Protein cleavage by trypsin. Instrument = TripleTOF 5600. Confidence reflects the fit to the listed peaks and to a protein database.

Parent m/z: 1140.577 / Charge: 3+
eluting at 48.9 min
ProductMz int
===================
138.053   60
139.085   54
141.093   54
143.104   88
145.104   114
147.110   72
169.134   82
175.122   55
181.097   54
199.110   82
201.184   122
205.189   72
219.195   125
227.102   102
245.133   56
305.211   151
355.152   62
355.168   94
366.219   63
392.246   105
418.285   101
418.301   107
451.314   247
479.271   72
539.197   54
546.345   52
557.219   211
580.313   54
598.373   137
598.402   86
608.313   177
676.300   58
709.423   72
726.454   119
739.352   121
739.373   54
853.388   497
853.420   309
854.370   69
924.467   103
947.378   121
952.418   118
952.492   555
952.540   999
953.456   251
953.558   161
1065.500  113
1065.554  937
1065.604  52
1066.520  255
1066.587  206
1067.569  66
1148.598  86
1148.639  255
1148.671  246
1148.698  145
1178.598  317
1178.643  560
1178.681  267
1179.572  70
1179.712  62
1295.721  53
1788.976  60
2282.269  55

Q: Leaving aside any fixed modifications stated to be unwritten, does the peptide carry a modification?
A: Yes: an iTRAQ 8-plex tag on the N-terminus and an iTRAQ 8-plex tag on K25.

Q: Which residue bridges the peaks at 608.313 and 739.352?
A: Difference 131.039, in line with methionine (M) (residue mass 131.040).

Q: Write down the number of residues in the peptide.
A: Length: 25 residues.

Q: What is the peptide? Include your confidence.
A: (itraq8)-SSEMNVLIPTEGGDFNEFPVPEQFK(itraq8) (99%)

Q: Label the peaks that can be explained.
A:
- PE internal, 227.10
- tag ion, 305.21
- b1, 392.25
- y1, 451.31
- b2, 479.27
- PTEGGD internal, 557.22
- b3, 608.31
- y3-NH3, 709.42
- y3, 726.45
- b4, 739.35
- b5, 853.39
- y5, 952.54
- b7, 1065.55
- y7, 1148.67
- b8, 1178.64
- y8, 1295.72

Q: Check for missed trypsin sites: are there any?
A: None were missed.